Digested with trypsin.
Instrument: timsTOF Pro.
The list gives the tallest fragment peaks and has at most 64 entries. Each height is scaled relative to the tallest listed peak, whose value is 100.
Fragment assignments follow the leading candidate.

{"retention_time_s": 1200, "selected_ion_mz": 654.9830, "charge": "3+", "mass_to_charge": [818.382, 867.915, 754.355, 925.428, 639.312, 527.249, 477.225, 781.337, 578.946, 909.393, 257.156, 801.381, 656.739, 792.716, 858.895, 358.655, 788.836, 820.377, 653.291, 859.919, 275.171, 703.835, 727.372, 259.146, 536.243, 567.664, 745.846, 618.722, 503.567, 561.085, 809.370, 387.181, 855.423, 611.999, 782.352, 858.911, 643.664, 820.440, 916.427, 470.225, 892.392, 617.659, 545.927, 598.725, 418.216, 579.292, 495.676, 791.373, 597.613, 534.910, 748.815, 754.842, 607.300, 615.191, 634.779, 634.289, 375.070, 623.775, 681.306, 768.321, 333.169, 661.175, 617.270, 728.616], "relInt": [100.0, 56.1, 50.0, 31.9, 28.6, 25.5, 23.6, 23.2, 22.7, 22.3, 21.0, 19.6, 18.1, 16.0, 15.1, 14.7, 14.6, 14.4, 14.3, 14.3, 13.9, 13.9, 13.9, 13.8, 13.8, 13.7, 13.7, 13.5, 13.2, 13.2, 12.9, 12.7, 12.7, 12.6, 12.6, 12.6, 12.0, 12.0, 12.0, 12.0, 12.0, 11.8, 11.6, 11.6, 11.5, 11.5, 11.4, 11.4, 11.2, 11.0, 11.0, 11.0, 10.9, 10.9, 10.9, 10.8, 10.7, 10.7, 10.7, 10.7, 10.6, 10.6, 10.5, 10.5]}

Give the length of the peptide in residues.
18 amino acid residues.

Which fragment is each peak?
275.17 y2 | 477.23 y4 | 545.93 y15^3 | 578.95 y16^3 | 639.31 y11^2 | 703.84 y12^2 | 727.37 y6 | 745.85 y13-NH3^2 | 754.36 y13^2 | 809.37 y15-H2O^2 | 818.38 y15^2 | 855.42 y7 | 858.91 y16-H2O^2 | 867.92 y16^2 | 916.43 y17-H2O^2 | 925.43 y17^2

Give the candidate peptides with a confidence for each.
LDVGATEGHDLQHISN(deam)QK
Match confidence: 0.90
Other possibilities: LDVGATEGHDLQHISNQ(deam)K (0.05)